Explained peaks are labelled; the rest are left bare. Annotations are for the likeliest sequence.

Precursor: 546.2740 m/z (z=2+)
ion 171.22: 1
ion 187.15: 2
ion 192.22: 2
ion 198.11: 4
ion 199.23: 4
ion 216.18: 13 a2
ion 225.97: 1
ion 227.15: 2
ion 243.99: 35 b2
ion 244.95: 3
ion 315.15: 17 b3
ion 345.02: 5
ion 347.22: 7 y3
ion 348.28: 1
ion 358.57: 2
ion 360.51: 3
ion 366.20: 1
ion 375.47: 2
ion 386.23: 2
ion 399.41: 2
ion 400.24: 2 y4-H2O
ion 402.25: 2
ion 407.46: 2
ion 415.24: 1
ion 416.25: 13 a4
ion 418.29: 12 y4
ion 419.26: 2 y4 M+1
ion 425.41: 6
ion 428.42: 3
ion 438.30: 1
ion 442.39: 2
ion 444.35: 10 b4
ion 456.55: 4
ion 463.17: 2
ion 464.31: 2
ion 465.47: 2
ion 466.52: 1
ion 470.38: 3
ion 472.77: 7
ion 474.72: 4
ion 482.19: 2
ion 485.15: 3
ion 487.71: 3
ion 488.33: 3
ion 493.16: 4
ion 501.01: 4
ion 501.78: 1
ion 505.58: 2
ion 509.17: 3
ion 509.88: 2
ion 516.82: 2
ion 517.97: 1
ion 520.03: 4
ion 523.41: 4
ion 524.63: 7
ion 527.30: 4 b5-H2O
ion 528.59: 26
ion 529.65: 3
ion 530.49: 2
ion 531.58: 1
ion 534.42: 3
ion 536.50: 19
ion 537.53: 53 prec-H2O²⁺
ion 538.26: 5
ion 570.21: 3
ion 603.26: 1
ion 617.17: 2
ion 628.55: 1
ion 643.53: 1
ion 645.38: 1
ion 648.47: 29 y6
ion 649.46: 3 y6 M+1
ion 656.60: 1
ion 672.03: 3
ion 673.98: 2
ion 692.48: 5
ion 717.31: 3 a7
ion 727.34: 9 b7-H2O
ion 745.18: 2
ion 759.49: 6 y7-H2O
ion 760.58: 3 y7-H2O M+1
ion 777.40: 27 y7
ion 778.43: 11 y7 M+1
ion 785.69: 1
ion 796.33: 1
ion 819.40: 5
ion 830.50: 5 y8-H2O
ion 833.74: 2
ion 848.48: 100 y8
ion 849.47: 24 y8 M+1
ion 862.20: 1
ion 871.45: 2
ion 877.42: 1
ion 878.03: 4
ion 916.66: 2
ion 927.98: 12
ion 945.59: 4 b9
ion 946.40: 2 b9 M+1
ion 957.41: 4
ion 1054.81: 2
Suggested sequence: GWAETEASLK
Estimated confidence: firm
PTMs: none; Protein match: 5-methyltetrahydropteroyltriglutamate--homocysteine S-methyltransferase (M408DRAFT_67761, A0A0C3AYI7); Measured neutral mass: 1090.533 Da

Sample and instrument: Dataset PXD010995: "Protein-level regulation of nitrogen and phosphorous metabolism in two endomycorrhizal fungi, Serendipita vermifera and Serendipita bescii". Material from Serendipita vermifera MAFF 305830 was analysed. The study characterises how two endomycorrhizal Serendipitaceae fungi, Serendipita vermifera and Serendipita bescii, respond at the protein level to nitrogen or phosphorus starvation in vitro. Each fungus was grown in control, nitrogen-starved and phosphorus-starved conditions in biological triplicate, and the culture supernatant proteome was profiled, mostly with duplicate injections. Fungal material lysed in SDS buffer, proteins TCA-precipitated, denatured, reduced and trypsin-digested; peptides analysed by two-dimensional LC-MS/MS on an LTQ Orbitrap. Recorded for this sample: method: 2D LC-MS/MS, LTQ Orbitrap. Protein digestion was performed with trypsin. Fragment m/z values are accurate only to about 0.5.